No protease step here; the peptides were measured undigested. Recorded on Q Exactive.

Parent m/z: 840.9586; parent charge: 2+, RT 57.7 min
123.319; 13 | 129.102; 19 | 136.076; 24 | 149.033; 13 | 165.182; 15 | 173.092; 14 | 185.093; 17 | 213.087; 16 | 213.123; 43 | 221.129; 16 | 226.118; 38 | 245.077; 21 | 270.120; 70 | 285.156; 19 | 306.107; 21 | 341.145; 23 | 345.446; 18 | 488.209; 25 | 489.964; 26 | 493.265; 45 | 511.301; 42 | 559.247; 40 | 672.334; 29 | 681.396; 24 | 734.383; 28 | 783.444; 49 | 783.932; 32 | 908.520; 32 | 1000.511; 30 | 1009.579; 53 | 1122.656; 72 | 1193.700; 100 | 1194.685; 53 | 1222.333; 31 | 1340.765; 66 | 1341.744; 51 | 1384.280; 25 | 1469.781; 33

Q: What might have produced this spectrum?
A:
1. DPQFALTNIAVLKHN, firm

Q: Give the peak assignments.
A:
- 270.120: y2
- 511.301: y4
- 681.396: y6
- 908.520: y8
- 1009.579: y9
- 1122.656: y10
- 1193.700: y11
- 1340.765: y12
- 783.444: y14(2+)
- 213.087: b2
- 341.145: b3
- 488.209: b4
- 559.247: b5
- 672.334: b6
- 1000.511: b9
- 185.093: a2
- 226.118: int PQ

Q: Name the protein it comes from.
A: HLA class II histocompatibility antigen, DQ alpha 1 chain (HLA-DQA1, P01909), residues 80 to 94.